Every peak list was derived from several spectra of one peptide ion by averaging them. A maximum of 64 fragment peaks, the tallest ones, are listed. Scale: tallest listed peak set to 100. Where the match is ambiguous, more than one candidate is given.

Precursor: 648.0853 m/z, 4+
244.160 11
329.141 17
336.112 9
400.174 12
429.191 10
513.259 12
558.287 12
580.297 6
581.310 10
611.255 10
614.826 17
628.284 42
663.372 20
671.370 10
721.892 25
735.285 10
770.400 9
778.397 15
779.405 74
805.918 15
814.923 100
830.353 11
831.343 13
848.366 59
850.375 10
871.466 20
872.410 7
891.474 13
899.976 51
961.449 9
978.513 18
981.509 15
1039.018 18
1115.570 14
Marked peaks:
- y2, 244.160
- y6, 663.372
- y7, 778.397
- y8, 891.474
- y9, 978.513
- y10, 1115.570
- y10++, 558.287
- y11++, 614.826
- y12++, 671.370
- y13++, 721.892
- y14++, 779.405
- y15++, 814.923
- y16++, 871.466
- y16+++, 581.310
- y17++, 899.976
- y18++, 981.509
- y19++, 1039.018
- b3, 329.141
- b4, 400.174
- b5, 513.259
- b6, 628.284
- b8, 848.366
- b9, 961.449
- y14-H2O++, 770.400
- y15-H2O++, 805.918
- b6-NH3, 611.255
- b8-H2O, 830.353
- b8-NH3, 831.343
- internal DYG, 336.112
- internal EALD, 429.191
Match: AQEALDYGLADTILHSLDGSFKPK (prob. 0.99)
Mods: none
Bond coverage: 17 of 23

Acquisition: Species: Zea mays. The fragmentation method was CID.